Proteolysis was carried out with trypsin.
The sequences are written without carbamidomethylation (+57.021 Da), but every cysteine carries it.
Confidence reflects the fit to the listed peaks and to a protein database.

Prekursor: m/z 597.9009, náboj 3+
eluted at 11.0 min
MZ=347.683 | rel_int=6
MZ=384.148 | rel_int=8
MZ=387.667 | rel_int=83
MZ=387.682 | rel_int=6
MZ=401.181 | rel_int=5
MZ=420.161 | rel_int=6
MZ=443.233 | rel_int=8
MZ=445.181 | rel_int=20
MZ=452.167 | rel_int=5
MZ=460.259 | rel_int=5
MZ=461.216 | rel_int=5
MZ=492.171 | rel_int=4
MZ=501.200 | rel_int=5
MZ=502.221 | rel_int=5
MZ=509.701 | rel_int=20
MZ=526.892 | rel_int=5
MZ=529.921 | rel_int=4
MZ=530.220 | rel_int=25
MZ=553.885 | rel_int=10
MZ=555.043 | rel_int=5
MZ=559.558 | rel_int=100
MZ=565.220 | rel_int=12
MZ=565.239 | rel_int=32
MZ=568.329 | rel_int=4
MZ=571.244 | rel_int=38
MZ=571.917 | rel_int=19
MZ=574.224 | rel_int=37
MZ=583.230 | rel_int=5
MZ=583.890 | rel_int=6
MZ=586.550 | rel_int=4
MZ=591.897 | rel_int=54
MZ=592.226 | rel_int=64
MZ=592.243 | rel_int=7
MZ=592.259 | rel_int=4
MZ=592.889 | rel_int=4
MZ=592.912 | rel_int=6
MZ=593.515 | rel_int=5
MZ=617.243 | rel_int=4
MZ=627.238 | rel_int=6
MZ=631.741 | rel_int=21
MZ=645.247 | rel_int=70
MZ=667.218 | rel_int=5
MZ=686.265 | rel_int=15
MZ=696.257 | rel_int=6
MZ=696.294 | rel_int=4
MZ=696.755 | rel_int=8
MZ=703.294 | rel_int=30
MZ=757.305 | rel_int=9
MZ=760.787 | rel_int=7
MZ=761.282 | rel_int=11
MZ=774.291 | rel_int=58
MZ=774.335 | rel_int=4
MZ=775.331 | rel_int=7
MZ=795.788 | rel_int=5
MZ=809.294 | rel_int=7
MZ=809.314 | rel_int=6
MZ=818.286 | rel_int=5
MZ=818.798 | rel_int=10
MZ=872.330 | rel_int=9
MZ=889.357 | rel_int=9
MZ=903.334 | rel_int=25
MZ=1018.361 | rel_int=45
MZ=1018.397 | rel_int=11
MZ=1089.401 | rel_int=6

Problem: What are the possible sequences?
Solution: DREEDEEDAY(ph)ERR (very high)

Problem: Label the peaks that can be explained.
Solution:
384.148 b3-17
387.667 y5^2
401.181 b3
443.233 y3-17
445.181 y6^2
452.167 b7^2
460.259 y3
509.701 y7^2
530.220 b4
559.558 y12^3
565.220 y8-18^2
565.239 p-98^3
574.224 y8^2
591.897 p-18^3
592.226 p-17^3
627.238 b5-18
631.741 y9^2
645.247 b5
686.265 y4-17
696.257 y10^2
696.755 y10^2 13C
703.294 y4
757.305 y5-17
760.787 y11^2
761.282 y11^2 13C
774.291 b6
774.335 y5
809.294 b12^2
872.330 y6-17
889.357 y6
903.334 b7
1018.361 b8
1018.397 y7
1089.401 b9